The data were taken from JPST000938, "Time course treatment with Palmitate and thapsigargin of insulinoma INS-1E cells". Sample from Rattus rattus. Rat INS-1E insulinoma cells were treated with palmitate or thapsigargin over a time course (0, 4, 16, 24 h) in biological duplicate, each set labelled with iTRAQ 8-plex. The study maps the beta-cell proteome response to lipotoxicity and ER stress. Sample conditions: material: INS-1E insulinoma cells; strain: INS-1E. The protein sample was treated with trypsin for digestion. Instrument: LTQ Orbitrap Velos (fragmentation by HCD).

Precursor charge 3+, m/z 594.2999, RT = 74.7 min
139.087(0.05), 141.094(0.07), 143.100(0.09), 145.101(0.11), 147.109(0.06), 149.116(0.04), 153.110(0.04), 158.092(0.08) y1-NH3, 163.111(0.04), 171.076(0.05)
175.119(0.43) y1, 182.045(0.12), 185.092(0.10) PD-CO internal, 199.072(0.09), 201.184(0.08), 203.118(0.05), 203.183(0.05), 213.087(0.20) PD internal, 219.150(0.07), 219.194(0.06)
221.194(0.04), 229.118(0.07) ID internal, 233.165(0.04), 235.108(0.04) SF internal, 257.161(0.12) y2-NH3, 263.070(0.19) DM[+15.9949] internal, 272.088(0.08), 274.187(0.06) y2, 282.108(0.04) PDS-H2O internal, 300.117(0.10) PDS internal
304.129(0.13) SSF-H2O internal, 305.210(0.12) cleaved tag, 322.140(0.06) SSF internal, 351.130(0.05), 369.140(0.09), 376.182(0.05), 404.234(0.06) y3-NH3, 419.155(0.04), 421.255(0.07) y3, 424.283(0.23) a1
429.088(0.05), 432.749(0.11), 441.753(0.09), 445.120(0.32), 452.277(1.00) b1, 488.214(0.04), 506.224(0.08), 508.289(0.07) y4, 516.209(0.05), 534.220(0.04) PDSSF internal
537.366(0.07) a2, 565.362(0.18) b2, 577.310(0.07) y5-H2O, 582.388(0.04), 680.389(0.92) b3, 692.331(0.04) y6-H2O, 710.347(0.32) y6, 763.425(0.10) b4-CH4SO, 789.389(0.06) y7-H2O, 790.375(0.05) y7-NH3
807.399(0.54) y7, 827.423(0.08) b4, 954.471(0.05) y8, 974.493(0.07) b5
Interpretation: [+304.2054]-FIDM[+15.9949]FPDSSFVR
Match confidence: almost certain
Also possible: none found
Modifications: an iTRAQ 8-plex tag on the N-terminus and oxidation on M4
Formula: C75[13C]7H121N18[15N]O23S
Monoisotopic mass: 1779.8809 Da
Mass error: -1.7 ppm
Matched intensity: 72%
Bond coverage: 10 of 11
Source protein: ATP-dependent RNA helicase SUPV3L1, mitochondrial (Supv3l1, Q5EBA1)
Position in protein: 645-656
Measured neutral mass: 1779.878 Da
Order not fixed by the main ion series: D7-S8